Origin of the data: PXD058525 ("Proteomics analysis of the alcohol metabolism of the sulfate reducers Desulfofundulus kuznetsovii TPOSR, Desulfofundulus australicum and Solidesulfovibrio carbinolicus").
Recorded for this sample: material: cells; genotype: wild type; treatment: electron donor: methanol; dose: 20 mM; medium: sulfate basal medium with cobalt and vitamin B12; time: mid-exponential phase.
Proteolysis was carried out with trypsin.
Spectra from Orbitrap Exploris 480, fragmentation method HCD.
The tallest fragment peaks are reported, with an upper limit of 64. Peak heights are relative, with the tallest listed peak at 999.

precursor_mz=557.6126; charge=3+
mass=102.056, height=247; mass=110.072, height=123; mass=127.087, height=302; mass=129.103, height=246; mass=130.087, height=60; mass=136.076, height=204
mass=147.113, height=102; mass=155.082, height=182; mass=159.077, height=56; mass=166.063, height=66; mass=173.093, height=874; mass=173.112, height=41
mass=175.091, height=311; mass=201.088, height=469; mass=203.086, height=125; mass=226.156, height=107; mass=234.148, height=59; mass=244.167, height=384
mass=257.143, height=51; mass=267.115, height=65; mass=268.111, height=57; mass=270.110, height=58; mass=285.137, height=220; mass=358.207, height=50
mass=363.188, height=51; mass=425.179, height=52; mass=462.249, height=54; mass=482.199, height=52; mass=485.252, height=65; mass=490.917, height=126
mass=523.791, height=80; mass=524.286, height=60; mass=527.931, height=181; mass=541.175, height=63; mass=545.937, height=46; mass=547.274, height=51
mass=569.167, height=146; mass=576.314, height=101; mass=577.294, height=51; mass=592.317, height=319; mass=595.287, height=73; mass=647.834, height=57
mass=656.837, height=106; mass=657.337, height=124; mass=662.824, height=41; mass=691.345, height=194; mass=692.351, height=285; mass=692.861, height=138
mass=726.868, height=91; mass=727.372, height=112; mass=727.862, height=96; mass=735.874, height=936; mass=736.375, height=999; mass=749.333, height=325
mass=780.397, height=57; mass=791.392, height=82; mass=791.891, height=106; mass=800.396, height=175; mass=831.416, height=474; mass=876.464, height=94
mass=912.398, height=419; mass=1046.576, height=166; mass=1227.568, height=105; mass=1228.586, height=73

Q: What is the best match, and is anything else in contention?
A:
1) AESAEHGLGKDAFNPK (99%)

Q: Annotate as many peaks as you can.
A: imm(E) = 102.056; imm(H) = 110.072; y1-H2O = 129.103; y1-NH3 = 130.087; y1 = 147.113; int(SA) = 159.077; a2 = 173.093; b2 = 201.088; y2-H2O = 226.156; y2 = 244.167; b3-H2O = 270.110; y3 = 358.207; int(SAEH) = 425.179; y14^3 = 490.917; y10^2 = 523.791; y5 = 576.314; y11^2 = 592.317; y12-H2O^2 = 647.834; y12^2 = 656.837; y12^2 M+1 = 657.337; y6 = 691.345; y13^2 = 692.351; y14-H2O^2 = 726.868; y14-H2O^2 M+1 = 727.372; y14^2 = 735.874; y14^2 M+1 = 736.375; y15-H2O^2 = 791.392; y15-NH3^2 = 791.891; y15^2 = 800.396; y8 = 876.464; y10 = 1046.576